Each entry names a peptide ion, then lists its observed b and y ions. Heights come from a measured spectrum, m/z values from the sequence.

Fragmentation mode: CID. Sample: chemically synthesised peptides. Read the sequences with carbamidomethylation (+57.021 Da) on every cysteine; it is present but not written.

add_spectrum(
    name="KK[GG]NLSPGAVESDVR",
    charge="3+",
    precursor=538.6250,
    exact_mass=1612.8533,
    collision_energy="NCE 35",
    moz=np.array([175.12,274.19,303.15,343.20,352.68,371.24,389.21,391.73,420.24,455.76,465.24,476.25,485.28,505.29,508.75,569.81,598.37,605.29,613.33,670.84,685.40,704.36,720.38,743.39,775.39,832.42,839.47,910.51,929.47,1009.58]),
    intensity=np.array([20,400,10,140,70,10,50,80,60,519,999,220,10,589,50,220,50,529,90,380,619,240,40,40,40,70,20,50,140,10]),
    ann=["y1","y2","y5++","b5++","y6++","b2","y3","b6++","b7++","b8++","y9++","y4","b3","b9++","y10++","b10++","b4","y5","b11++","b12++","b5","y6","b13++","y13++","y7","y8","b7","b8","y9","b9"]
)

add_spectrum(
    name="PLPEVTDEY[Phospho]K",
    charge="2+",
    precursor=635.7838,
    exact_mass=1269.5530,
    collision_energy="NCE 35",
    moz=np.array([211.14,390.14,437.24,519.19,530.72,536.31,587.26,735.26,752.38,834.33,881.43,963.37,1060.42,1124.45]),
    intensity=np.array([100,80,20,50,969,40,70,90,30,70,50,20,999,10]),
    ann=["b2","y2","b4","y3","y8++","b5","y9++","y5","b7","y6","b8","y7","y8","b9"]
)

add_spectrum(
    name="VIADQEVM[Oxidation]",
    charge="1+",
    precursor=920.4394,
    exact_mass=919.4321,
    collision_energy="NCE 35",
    moz=np.array([265.12,394.16,399.22,522.22,527.28,637.25,656.33,708.29,755.39,821.37]),
    intensity=np.array([20,20,40,80,100,120,589,270,999,10]),
    ann=["y2","y3","b4","y4","b5","y5","b6","y6","b7","y7"]
)

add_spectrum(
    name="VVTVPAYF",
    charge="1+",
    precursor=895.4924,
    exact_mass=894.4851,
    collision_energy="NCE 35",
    moz=np.array([329.15,399.26,496.31,497.24,567.35,596.31,697.36,730.41]),
    intensity=np.array([110,20,10,999,20,50,60,70]),
    ann=["y2","b4","b5","y4","b6","y5","y6","b7"]
)

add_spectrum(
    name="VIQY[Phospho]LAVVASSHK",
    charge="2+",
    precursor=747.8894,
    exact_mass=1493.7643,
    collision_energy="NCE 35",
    moz=np.array([284.17,341.22,371.20,399.73,456.27,458.24,529.27,577.78,584.25,628.34,641.81,674.84,697.33,698.36,727.41,768.37,798.45,867.44,911.53,966.51,1037.54,1124.58,1154.56,1282.62,1348.67]),
    intensity=np.array([20,70,80,20,50,240,699,40,300,999,370,50,220,140,589,330,430,599,220,320,170,40,270,50,50]),
    ann=["y2","b3","y3","y8++","y9++","y4","y5","y10++","b4","y6","y11++","b12++","b5","y12++","y7","b6","y8","b7","y9","b8","b9","b10","y10","y11","b12"]
)

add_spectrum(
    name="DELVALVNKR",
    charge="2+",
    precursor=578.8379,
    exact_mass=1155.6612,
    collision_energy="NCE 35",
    moz=np.array([175.12,245.08,303.21,315.21,350.73,358.16,400.26,417.26,457.23,516.33,521.32,528.27,629.41,641.35,700.45,740.42,799.51,912.60]),
    intensity=np.array([20,320,20,20,60,350,130,140,430,300,470,70,360,60,999,20,330,60]),
    ann=["y1","b2","y2","y5++","y6++","b3","y7++","y3","b4","y4","y9++","b5","y5","b6","y6","b7","y7","y8"]
)

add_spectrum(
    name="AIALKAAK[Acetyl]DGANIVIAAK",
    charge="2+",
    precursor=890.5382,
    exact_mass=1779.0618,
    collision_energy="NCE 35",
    moz=np.array([256.17,289.19,369.25,402.27,428.77,486.28,491.29,497.34,501.34,526.81,568.38,571.33,583.83,614.42,639.42,640.37,642.37,689.91,706.42,728.47,746.45,762.96,781.97,798.48,799.50,809.52,817.49,855.02,856.53,924.55,971.55,981.57,1052.61,1141.66,1166.65,1212.69,1279.74,1283.73,1378.81,1411.83,1491.89,1524.91,1562.93,1595.95,1633.96]),
    intensity=np.array([30,90,120,160,40,60,20,90,160,60,280,50,170,80,260,400,50,190,380,230,160,230,170,280,250,400,250,210,779,549,649,80,140,599,110,749,210,999,240,210,280,10,90,20,180]),
    ann=["b3","y3","b4","y4","y9++","y10++","b10++","b5","y5","b11++","b6","y11++","b12++","y6","b7","b13++","y13++","b14++","y14++","y7","b15++","y15++","b16++","y16++","y8","b8","b17++","y17++","y9","b9","y10","b10","b11","y11","b12","y12","b13","y13","b14","y14","b15","y15","b16","y16","b17"]
)

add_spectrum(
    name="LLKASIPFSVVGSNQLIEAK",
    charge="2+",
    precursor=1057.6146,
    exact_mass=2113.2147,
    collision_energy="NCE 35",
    moz=np.array([347.19,426.31,460.28,513.34,573.36,626.42,815.46,870.54,884.52,902.49,944.53,957.58,959.52,984.56,1001.07,1155.71,1157.65,1212.74,1244.68,1299.77,1391.75,1488.81,1541.87,1601.89,1654.95,1688.92,1759.96,1768.04,1897.08]),
    intensity=np.array([10,30,20,40,20,280,20,20,10,30,130,20,160,20,40,60,60,20,50,10,20,999,10,40,20,50,50,30,10]),
    ann=["y3","b4","y4","b5","y5","b6","y7","b8","b17++","y8","y18++","b9","y9","b19++","y19++","b11","y11","b12","y12","b13","y13","y14","b15","y15","b16","y16","y17","b17","b18"]
)

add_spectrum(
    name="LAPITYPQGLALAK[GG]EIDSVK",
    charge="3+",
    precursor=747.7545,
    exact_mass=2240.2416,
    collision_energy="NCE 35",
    moz=np.array([791.94,873.48,924.00,1029.07]),
    intensity=np.array([500,250,999,500]),
    ann=["y14++","y15++","y16++","y18++"]
)

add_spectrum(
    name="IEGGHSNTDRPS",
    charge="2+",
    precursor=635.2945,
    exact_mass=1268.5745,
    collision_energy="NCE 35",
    moz=np.array([203.10,243.13,359.20,457.21,474.23,485.72,494.24,514.23,534.25,575.28,578.75,581.27,582.77,689.32,695.31,776.35,911.39,913.41,970.43,1027.46,1067.49]),
    intensity=np.array([50,40,170,220,110,150,270,999,260,120,160,60,290,270,50,689,180,90,20,270,80]),
    ann=["y2","b2","y3","y8++","y4","y9++","b5","y10++","b10++","y5","y11++","b6","b11++","y6","b7","y7","b9","y8","y9","y10","b10"]
)

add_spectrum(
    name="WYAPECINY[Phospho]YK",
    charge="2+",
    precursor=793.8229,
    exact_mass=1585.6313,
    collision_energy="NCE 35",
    moz=np.array([310.18,350.15,421.19,553.21,583.73,619.25,647.28,667.25,700.78,780.33,920.40,940.36,1034.44,1069.41,1166.46,1237.50,1277.47,1440.53]),
    intensity=np.array([20,190,270,20,220,539,30,80,30,40,40,60,10,30,999,420,30,10]),
    ann=["y2","b2","b3","y3","y8++","y9++","b5","y4","y10++","y5","b7","y6","b8","y7","y8","y9","b9","b10"]
)

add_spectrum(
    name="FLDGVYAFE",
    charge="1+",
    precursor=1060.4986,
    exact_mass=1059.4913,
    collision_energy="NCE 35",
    moz=np.array([295.13,366.17,376.19,433.21,529.23,532.28,628.30,685.32,695.34,766.38,800.35,913.45]),
    intensity=np.array([10,20,20,50,250,110,60,70,280,709,749,999]),
    ann=["y2","y3","b3","b4","y4","b5","y5","y6","b6","b7","y7","b8"]
)